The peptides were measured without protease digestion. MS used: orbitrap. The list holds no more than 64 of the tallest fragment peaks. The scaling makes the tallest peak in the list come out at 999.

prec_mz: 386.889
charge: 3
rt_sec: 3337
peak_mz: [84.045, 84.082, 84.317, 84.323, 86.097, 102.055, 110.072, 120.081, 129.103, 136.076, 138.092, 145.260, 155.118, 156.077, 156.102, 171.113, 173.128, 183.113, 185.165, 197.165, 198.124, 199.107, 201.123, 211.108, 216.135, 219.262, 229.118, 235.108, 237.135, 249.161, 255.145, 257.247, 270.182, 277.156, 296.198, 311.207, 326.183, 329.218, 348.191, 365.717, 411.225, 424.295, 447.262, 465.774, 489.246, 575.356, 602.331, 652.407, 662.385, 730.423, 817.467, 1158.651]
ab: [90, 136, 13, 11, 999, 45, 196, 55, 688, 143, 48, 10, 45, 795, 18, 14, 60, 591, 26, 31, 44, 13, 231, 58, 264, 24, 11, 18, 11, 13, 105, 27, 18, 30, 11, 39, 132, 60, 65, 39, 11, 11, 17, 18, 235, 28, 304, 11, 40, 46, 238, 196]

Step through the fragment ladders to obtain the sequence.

Charge 3+ and m/z 386.889 put the neutral mass of the precursor at 1157.645 Da.

y series, read from the C-terminus, beginning at water plus a proton (19.018):
y1 156.077: +137.059 = H
y2 255.145: +99.068 = V
y3 326.183: +71.038 = A
y4 489.246: +163.063 = Y
y5 602.331: +113.085 = L/I
y6 730.423: +128.092 = K
Whole peptide (MH+) minus the last y ion: 428.23 = an unresolved gap

These singly charged ions give only part of the sequence: [428.23 Da]KLYAVH. Any L could be I.

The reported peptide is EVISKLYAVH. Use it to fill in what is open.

428.23 Da is EVIS, whose residues add up to 428.227.
Peptide mass: 1157.644 Da (calculated).

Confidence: firm
Annotated peaks:
immonium E-H2O: 84.05
immonium K-NH3: 84.08
immonium L/I: 86.10
a1+: 102.06
immonium H: 110.07
immonium Y: 136.08
y1+: 156.08
AV internal: 171.11
SK-H2O internal: 198.12
a2+: 201.12
b2-H2O+: 211.11
SK internal: 216.14
b2+: 229.12
YA internal: 235.11
y2-H2O+: 237.14
LY-CO internal: 249.16
y2+: 255.15
LY internal: 277.16
ISK-H2O internal: 311.21
y3+: 326.18
ISK internal: 329.22
LYA internal: 348.19
y6++: 365.72
b4-H2O+: 411.23
LYAV internal: 447.26
y8++: 465.77
y4+: 489.25
y5+: 602.33
b6-H2O+: 652.41
y6+: 730.42
p+: 1158.65